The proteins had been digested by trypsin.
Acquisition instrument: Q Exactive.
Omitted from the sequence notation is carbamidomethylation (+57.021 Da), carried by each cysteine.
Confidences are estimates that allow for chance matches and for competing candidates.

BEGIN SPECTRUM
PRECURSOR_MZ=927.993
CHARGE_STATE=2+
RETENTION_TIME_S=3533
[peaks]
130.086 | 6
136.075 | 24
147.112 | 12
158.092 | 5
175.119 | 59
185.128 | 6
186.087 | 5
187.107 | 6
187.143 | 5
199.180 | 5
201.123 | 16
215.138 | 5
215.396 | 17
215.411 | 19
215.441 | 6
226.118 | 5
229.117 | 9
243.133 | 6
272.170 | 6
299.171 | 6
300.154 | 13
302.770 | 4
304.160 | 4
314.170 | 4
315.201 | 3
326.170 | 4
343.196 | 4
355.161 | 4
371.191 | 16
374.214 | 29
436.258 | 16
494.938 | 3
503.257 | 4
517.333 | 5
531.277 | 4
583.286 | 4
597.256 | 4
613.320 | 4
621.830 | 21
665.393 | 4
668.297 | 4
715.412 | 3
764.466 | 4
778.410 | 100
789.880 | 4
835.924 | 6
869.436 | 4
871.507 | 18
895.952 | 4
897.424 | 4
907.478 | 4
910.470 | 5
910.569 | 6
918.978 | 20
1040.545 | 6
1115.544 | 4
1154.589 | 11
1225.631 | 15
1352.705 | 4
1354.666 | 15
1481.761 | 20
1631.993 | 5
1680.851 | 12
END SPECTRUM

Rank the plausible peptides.
#1 LADALEANADRLVEAQR (prob. 0.99)

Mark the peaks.
mz,ion
175.119,y1
374.214,y3
503.257,y4
715.412,y6
871.507,y7
621.830,y11++
778.410,y14++
835.924,y15++
185.128,b2
300.154,b3
371.191,b4
613.320,b6
869.436,b9
1352.705,b13
1481.761,b14
1680.851,b16
158.092,y1-NH3
1040.545,y9-NH3
1154.589,y10-NH3
1225.631,y11-NH3
1354.666,y12-NH3
343.196,a4
918.978,p-H2O++
186.087,int AN
201.123,int VE-CO
215.138,int LE-CO
229.117,int VE
243.133,int LE
314.170,int ALE